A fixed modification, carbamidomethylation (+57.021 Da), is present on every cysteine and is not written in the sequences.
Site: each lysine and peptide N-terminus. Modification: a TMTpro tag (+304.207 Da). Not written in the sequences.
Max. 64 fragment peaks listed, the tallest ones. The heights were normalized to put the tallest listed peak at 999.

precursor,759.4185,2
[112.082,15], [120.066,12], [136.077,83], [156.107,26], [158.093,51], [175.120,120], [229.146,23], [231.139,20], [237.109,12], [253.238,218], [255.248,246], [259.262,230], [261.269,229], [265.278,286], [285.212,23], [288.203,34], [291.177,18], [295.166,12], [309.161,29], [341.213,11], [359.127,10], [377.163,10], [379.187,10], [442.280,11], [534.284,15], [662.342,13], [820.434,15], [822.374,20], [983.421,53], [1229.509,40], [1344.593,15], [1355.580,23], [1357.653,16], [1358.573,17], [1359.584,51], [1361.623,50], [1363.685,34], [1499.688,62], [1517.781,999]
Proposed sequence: AVSEEQQPGLR (prob. 90%)
Molecular formula: C58[13C]7H109N17[15N]2O22
Error: +3.6 ppm
Bond coverage: 4 of 10
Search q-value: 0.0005
From protein: ATP-binding cassette sub-family F member 1 (Abcf1, A0A9J7J6T0)
Location: 166-176
Species: Cricetulus griseus
Neutral mass: 1516.822 Da
Explained peaks: 158.093 y1-NH3, 175.120 y1, 288.203 y2, 442.280 y4, 820.434 b5
Probable second peptide in the scan: NDQCYEDIR (2+), giving 534.284 b2, 662.342 b3, 822.374 b4, 983.421 y7, 1229.509 b7

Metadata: Biological source: Cricetulus griseus. Experimental condition: run type: fraction series; strain: CHO-K1 GS; material: cells; extract: tryptic peptides, high pH reversed-phase fraction; fraction: fraction 1. The peptides come from proteins digested with trypsin. Instrument: timsTOF Pro.